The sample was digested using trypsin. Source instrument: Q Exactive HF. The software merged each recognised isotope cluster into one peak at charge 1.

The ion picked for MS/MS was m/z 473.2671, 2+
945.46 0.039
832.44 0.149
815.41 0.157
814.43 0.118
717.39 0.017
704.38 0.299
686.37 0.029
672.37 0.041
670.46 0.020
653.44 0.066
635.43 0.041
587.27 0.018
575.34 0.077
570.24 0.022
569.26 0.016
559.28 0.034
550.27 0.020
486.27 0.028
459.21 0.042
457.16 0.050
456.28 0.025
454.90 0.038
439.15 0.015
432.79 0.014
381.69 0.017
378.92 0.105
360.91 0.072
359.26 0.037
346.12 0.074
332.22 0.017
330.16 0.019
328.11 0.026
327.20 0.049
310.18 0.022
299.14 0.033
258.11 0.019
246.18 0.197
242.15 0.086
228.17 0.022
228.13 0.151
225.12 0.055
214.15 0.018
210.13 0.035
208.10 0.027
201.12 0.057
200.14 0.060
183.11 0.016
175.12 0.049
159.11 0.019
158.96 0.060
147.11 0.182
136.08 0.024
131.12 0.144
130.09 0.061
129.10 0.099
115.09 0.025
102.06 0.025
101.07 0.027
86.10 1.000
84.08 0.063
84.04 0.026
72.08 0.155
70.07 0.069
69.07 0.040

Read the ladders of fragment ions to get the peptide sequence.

The precursor at m/z 473.2671, charge 2+, has a neutral mass of 944.520 Da.

The y series goes from the C-terminus, and its starting value is water plus a proton (19.018):
y1 147.11: +128.09 = K
y2 246.18: +99.07 = V
y3 359.26: +113.08 = L/I
y5 575.34: +216.08 = maybe C + L/I, or D + T, or E + S; order not shown
y6 704.38: +129.04 = E
y7 832.44: +128.06 = Q
Last y ion to whole peptide (MH+): 113.09 = L/I

b series, read from the N-terminus, beginning at a proton (1.007):
b2 242.15: +241.14 = maybe L/I + Q; order not shown
b(n) 587.27: +345.12 = a stretch that the mass alone does not identify
The last b ion falls 340.25 short of MH+ minus water, which corresponds to a stretch that the mass alone does not identify

These singly charged ions give only part of the sequence: LQE[216.08 Da]LVK. L stands for leucine or isoleucine, which have the same mass.

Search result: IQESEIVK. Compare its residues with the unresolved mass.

216.08 Da is SE, whose residues add up to 216.075.
Total: 944.518 Da calculated, 944.520 Da from the precursor.

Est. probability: 99%
Annotated peaks: 72.08 imm V, 84.04 imm E-H2O, 84.08 imm K-NH3, 86.10 imm L/I, 101.07 imm Q, 102.06 imm E, 129.10 y(1)-H2O, 130.09 y(1)-NH3, 147.11 y(1), 214.15 a(2), 225.12 b(2)-NH3, 228.17 y(2)-H2O, 242.15 b(2), 246.18 y(2), 258.11 int. QE, 328.11 int. ESE-H2O, 330.16 int. SEI, 346.12 int. ESE, 359.26 y(3), 459.21 int. ESEI, 569.26 b(5)-H2O, 570.24 b(5)-NH3, 575.34 y(5), 587.27 b(5), 686.37 y(6)-H2O, 704.38 y(6), 814.43 y(7)-H2O, 815.41 y(7)-NH3, 832.44 y(7)